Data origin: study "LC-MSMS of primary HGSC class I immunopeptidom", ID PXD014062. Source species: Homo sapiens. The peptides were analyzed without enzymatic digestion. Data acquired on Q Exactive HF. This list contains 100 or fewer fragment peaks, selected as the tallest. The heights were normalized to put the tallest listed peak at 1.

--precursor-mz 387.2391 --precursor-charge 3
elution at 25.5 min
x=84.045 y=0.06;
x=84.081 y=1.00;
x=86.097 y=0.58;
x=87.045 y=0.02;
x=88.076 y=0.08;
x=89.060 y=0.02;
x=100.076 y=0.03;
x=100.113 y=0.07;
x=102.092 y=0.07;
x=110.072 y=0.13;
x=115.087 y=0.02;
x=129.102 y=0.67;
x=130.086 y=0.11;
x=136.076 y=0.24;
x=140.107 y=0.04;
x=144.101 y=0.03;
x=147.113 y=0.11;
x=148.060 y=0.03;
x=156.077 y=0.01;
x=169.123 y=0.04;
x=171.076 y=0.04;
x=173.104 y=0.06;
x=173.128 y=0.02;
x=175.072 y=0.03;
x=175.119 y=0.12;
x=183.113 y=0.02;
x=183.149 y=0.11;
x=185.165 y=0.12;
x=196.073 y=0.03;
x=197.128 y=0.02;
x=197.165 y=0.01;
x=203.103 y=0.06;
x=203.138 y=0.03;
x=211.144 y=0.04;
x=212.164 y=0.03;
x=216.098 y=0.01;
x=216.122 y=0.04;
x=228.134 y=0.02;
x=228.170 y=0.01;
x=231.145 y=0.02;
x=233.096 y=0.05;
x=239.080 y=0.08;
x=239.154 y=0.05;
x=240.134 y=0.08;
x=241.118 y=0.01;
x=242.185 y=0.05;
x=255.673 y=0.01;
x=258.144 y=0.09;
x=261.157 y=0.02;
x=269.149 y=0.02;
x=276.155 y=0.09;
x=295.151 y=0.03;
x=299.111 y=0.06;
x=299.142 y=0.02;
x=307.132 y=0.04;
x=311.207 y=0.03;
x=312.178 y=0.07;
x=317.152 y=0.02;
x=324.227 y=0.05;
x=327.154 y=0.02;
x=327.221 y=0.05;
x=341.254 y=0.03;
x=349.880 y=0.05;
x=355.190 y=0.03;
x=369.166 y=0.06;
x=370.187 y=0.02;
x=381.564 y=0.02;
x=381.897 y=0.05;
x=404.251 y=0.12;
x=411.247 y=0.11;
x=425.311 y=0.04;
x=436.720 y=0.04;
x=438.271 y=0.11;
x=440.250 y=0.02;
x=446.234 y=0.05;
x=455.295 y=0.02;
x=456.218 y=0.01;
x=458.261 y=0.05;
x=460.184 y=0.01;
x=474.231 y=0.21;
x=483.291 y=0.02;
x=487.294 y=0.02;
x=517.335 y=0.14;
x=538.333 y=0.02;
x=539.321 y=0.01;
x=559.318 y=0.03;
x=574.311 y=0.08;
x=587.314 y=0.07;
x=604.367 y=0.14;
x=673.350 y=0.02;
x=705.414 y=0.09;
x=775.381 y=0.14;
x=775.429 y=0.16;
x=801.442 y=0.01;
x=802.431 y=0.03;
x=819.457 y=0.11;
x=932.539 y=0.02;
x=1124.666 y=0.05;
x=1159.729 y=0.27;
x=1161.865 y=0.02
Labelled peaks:
147.113 → y1
276.155 → y2
404.251 → y3
517.335 → y4
604.367 → y5
705.414 → y6
819.457 → y7
932.539 → y8
228.170 → b2
341.254 → b3
455.295 → b4
129.102 → y1-18
130.086 → y1-17
258.144 → y2-18
801.442 → y7-18
802.431 → y7-17
458.261 → y8-17(2+)
211.144 → b2-17
324.227 → b3-17
438.271 → b4-17
538.333 → b5-18
539.321 → b5-17
381.564 → parent-17(3+)
84.045 → Imm-E-18
84.081 → Imm-K-17
86.097 → Imm-L/I
Leading candidate: KVLNTSLKEK (confidence 99%)
Intensity explained: 49%; Bond coverage: 8 of 9; Residues whose order the peaks leave open: K1-V2